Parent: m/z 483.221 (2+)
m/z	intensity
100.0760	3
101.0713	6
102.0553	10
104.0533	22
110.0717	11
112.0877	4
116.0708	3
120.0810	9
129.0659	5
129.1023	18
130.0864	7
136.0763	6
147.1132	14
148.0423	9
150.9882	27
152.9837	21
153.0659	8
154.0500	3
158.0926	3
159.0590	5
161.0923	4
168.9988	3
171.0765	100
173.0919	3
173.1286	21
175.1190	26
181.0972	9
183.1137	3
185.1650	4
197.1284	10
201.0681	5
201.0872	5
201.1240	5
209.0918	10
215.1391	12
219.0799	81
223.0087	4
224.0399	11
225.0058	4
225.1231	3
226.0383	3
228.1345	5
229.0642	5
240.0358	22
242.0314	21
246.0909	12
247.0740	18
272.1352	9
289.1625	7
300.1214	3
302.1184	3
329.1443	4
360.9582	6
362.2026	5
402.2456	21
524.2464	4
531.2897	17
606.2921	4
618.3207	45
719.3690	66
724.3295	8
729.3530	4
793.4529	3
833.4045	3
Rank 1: DMTSELNR - 0.99
Formula: C37H64N12O16S
Bond coverage: 6 of 7
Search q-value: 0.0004
Protein match: Uncharacterized protein YcgL (ycgL, P94389)
Protein positions: 238-245
Species: Bacillus subtilis
Labelled peaks:
100.0760	3	unknown
101.0713	6	unknown
102.0553	10	E immonium
104.0533	22	M immonium
110.0717	11	unknown
112.0877	4	R-NH3 immonium
116.0708	3	unknown
120.0810	9	unknown
129.0659	5	unknown
129.1023	18	unknown
130.0864	7	unknown
136.0763	6	unknown
147.1132	14	unknown
148.0423	9	unknown
150.9882	27	unknown
152.9837	21	unknown
153.0659	8	unknown
154.0500	3	unknown
158.0926	3	y1-NH3
159.0590	5	unknown
161.0923	4	unknown
168.9988	3	unknown
171.0765	100	unknown
173.0919	3	unknown
173.1286	21	unknown
175.1190	26	y1
181.0972	9	unknown
183.1137	3	unknown
185.1650	4	unknown
197.1284	10	unknown
201.0681	5	unknown
201.0872	5	unknown
201.1240	5	unknown
209.0918	10	unknown
215.1391	12	unknown
219.0799	81	a2
223.0087	4	unknown
224.0399	11	unknown
225.0058	4	unknown
225.1231	3	unknown
226.0383	3	unknown
228.1345	5	unknown
229.0642	5	b2-H2O
240.0358	22	unknown
242.0314	21	unknown
246.0909	12	unknown
247.0740	18	b2
272.1352	9	y2-NH3
289.1625	7	y2
300.1214	3	unknown
302.1184	3	unknown
329.1443	4	unknown
360.9582	6	unknown
362.2026	5	unknown
402.2456	21	y3
524.2464	4	unknown
531.2897	17	y4
606.2921	4	unknown
618.3207	45	y5
719.3690	66	y6
724.3295	8	unknown
729.3530	4	unknown
793.4529	3	unknown
833.4045	3	unknown

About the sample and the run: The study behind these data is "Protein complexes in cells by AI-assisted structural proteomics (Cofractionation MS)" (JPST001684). Sample source (organism): Bacillus subtilis subsp. subtilis str. 168. Experimental condition: strain: 168. Proteolysis: trypsin. Source instrument: Q Exactive.